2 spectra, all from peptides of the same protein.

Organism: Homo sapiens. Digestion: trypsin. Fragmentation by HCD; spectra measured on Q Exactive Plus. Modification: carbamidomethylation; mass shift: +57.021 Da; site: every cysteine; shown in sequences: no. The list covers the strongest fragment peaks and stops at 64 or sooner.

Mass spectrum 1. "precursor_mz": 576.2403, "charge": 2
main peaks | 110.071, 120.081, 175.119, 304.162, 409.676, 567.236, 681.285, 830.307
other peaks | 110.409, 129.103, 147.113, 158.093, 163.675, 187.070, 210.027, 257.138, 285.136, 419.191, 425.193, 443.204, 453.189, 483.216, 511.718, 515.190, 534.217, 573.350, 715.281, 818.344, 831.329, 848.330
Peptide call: EGFHFDDER, probability 99%
Peak assignments: 175.119 y1; 304.162 y2; 419.191 y3; 534.217 y4; 681.285 y5; 818.344 y6; 409.676 y6²⁺; 483.216 y7²⁺; 511.718 y8²⁺; 187.070 b2; 848.330 b7; 158.093 y1-NH3; 453.189 b4-H2O; 715.281 b6-H2O; 830.307 b7-H2O; 567.236 precursor-H2O²⁺; 257.138 int(FH-CO); 285.136 int(FH); 515.190 int(HFDD); 110.071 imm. H; 120.081 imm. F

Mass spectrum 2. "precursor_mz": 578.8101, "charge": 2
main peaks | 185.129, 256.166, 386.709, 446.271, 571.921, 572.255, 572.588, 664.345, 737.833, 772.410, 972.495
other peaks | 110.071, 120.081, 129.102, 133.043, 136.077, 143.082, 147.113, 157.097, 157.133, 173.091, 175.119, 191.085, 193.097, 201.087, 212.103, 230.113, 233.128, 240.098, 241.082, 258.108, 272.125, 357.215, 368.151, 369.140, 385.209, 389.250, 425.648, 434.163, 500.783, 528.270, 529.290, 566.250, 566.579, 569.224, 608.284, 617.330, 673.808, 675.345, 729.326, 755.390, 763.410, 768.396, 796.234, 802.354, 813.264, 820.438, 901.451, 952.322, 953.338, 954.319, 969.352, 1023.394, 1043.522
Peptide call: LAAEPSWNLR, probability 99%
Peak assignments: 175.119 y1; 772.410 y6; 386.709 y6²⁺; 901.451 y7; 972.495 y8; 1043.522 y9; 185.129 b2; 256.166 b3; 385.209 b4; 755.390 y6-NH3; 157.133 a2; 357.215 a4; 272.125 int(AAE)

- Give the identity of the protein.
  Cytoplasmic dynein 2 intermediate chain 1 (DYNC2I1, Q8WVS4).

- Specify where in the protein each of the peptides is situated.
  EGFHFDDER (263-271), LAAEPSWNLR (608-617).

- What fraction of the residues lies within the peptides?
  Sequence coverage: 19/1066 residues, 2%.